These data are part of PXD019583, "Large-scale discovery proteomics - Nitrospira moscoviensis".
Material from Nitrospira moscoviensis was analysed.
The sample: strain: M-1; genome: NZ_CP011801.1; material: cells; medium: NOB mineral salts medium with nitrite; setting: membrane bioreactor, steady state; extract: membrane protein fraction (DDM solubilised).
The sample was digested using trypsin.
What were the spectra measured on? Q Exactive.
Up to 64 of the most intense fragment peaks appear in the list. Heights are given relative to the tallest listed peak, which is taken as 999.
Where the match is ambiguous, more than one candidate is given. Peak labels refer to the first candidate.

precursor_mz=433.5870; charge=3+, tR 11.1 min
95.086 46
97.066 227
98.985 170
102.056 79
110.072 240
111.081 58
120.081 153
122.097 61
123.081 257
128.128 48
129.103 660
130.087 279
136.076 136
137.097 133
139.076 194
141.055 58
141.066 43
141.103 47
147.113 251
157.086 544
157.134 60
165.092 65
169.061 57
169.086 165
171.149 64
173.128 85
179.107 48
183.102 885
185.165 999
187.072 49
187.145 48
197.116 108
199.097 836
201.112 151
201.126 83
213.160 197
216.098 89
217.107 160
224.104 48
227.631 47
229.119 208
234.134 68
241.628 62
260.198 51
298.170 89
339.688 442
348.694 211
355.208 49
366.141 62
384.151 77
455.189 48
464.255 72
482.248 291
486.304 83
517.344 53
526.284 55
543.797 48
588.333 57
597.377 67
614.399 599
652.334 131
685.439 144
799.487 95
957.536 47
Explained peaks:
102.056: E immonium
129.103: y1-H2O
130.087: y1-NH3
147.113: y1
185.165: a2
213.160: b2
260.198: y2
355.208: int. PTR
517.344: y4
543.797: y10++
597.377: y5-NH3
614.399: y5
685.439: y6
799.487: y7
957.536: y9
ID: LVEGTNAPTRLK
Confidence: confident
Competing matches: nothing close
Mass error: +2.9 ppm | Share of listed intensity explained: 33% | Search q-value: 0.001 | Protein match: Putative dihem cytochrome c (NITMOv2_3642, A0A0K2GGR8) | Residues: 358-369 | Residues whose order the peaks leave open: L1-V2, G4-T5, T9-R10